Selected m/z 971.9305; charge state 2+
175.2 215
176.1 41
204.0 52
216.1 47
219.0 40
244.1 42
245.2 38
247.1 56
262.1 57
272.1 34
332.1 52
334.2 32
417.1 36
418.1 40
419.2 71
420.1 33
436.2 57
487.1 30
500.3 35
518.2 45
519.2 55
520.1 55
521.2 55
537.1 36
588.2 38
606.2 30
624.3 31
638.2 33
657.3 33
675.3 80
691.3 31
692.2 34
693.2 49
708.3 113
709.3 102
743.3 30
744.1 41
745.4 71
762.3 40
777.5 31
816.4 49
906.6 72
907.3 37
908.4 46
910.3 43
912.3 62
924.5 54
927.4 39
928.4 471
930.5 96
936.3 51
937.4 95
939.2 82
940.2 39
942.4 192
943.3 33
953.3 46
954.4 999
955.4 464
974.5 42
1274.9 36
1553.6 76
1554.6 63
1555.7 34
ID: SSSKPSNNAKDEC[+57.0215]SEFR, probability 90%
Mods: carbamidomethylation on C13
Formula: C77H123N25O32S
Calculated mass: 1941.8487 Da
Error: -1.1 ppm
Intensity explained: 22%
Cleavages seen: 4 of 16
Source protein: Serine protease inhibitor Kazal-type 5 (SPINK5, Q9NQ38)
Protein positions: 904-920
Taxon: Homo sapiens
Neutral mass: 1941.846 Da
Peak identities:
175.2,y(1) or b(2)
244.1,b(3)-H2O
262.1,b(3)
777.5,y(13)²⁺
928.4,y(16)²⁺
942.4,y(7)
943.3,y(7)+i
1553.6,y(13)
1554.6,y(13)+i

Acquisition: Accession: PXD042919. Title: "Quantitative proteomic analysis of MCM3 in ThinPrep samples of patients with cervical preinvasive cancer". Sample organism: Homo sapiens. Sample conditions: material: cervical cytology cells (ThinPrep liquid-based sample); method: Orbitrap Fusion Lumos, DDA. enzyme=trypsin. Fragment masses are of low resolution, good to about 0.5 m/z.